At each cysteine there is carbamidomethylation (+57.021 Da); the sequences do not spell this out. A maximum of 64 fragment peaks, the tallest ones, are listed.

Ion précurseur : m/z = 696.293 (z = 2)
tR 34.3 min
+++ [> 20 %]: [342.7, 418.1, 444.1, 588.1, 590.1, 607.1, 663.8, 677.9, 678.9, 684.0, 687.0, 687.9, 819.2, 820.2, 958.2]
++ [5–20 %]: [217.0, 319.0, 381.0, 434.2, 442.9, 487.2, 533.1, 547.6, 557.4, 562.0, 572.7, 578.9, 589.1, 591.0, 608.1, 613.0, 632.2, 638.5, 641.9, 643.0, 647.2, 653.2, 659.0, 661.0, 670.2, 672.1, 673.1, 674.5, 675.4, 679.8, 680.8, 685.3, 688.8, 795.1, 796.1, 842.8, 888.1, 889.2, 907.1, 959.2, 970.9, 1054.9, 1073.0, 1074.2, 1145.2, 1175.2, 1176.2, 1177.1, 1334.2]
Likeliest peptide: SEGCYVYDVN[+0.9840]GK - 90%
Chemical formula: C59H86N14O23S; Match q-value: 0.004; Measured neutral mass: 1390.571 Da; Residues whose order the peaks leave open: S1-E2, G3-C4, Y5-Y7, N10-K12
Annotation: 319.0 y3; 418.1 y4; 533.1 y5; 217.0 b2; 434.2 b4; 687.0 p-H2O 2+

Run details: The proteins underwent trypsin digestion. Spectra were acquired by CID fragmentation. Fragment tolerance: 0.5 m/z.